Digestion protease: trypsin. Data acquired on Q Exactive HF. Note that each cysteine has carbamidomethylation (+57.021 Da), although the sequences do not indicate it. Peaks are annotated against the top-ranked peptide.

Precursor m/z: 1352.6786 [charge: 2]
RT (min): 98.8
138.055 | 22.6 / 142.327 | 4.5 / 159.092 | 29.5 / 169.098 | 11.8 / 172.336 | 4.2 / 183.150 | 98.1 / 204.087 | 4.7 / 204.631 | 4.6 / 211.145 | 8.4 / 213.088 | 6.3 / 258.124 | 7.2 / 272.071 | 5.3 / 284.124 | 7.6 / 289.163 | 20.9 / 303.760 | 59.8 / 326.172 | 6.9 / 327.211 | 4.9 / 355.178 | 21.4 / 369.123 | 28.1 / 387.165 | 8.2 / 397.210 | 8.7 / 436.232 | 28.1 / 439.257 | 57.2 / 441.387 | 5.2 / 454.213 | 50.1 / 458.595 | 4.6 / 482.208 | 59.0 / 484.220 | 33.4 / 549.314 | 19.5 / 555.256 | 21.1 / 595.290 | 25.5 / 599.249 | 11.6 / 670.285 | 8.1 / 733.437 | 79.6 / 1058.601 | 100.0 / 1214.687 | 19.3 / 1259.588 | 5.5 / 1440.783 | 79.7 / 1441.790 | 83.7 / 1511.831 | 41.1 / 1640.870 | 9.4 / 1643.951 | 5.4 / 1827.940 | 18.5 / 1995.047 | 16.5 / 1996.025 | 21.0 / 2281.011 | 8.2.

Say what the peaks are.
| m/z | ion |
|---|---|
| 159.092 | immonium W |
| 169.098 | PA internal |
| 183.150 | PI-CO internal |
| 211.145 | PI internal |
| 213.088 | DP internal |
| 258.124 | AW internal |
| 272.071 | b2 |
| 284.124 | DPA internal |
| 289.163 | y3 |
| 326.172 | IDP internal |
| 355.178 | PAW internal |
| 369.123 | b3 |
| 387.165 | AWE internal |
| 397.210 | IDPA internal |
| 436.232 | y4 |
| 439.257 | PIID internal |
| 454.213 | a4 |
| 482.208 | b4 |
| 484.220 | PAWE internal |
| 549.314 | y5 |
| 555.256 | PAWEA internal |
| 595.290 | b5 |
| 733.437 | y7 |
| 1058.601 | y10 |
| 1214.687 | y12 |
| 1440.783 | y14 |
| 1441.790 | y14+i |
| 1511.831 | y15 |
| 1640.870 | y16 |
| 1995.047 | y19 |

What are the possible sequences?
  (-17.03)-QCPIIDPAWEAPEGVPIDAIIFGGR, 0.99

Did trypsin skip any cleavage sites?
No missed sites.

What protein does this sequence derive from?
Phosphoenolpyruvate carboxykinase [GTP], mitochondrial (PCK2, A0A3Q2GWV9), residues 436 to 460.

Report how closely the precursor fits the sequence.
Taking 1352.6756 as the calculated m/z, the error equals +2.2 ppm.